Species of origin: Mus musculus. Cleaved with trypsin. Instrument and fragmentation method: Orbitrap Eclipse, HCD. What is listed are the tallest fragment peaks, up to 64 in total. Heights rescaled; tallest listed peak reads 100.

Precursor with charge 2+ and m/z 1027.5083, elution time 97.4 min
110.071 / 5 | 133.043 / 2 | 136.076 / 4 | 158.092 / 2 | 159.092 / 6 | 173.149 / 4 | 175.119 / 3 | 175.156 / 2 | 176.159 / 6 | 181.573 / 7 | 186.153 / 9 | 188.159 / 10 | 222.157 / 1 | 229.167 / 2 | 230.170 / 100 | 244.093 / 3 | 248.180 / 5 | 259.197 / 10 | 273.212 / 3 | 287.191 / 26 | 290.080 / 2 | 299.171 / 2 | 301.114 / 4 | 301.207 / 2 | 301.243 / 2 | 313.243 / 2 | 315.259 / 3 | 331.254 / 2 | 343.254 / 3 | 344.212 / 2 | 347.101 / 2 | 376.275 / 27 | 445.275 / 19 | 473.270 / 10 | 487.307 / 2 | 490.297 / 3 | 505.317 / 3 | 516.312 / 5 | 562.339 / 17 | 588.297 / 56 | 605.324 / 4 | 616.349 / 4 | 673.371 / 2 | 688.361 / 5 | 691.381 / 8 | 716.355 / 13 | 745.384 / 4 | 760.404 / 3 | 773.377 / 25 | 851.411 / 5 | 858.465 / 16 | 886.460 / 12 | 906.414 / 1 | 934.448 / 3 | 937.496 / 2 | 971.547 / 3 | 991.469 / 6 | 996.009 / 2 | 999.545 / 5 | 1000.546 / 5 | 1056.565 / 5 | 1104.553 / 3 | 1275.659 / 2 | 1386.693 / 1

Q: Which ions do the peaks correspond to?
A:
* 376.275 = y1
* 505.317 = y2
* 562.339 = y3
* 691.381 = y4
* 851.411 = y5
* 287.191 = b1
* 473.270 = b2
* 588.297 = b3
* 716.355 = b4
* 773.377 = b5
* 886.460 = b6
* 999.545 = b7
* 1056.565 = b8
* 487.307 = y2-18
* 673.371 = y4-18
* 934.448 = y6-64
* 991.469 = y7-64
* 1104.553 = y8-64
* 259.197 = a1
* 445.275 = a2
* 688.361 = a4
* 745.384 = a5
* 858.465 = a6
* 971.547 = a7
* 244.093 = int DQ
* 290.080 = int C(cam)E
* 299.171 = int QGL
* 301.114 = int DQG
* 347.101 = int C(cam)EG
* 133.043 = Imm-C(cam)
* 159.092 = Imm-W
* 230.170 = cleaved tag
* 1000.546 = b7 M+1

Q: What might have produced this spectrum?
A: (tmt)-GWDQGLLGM(ox)C(cam)EGEK(tmt)
Confidence: 0.99

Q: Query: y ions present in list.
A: y1, y2, y3, y4 and y5.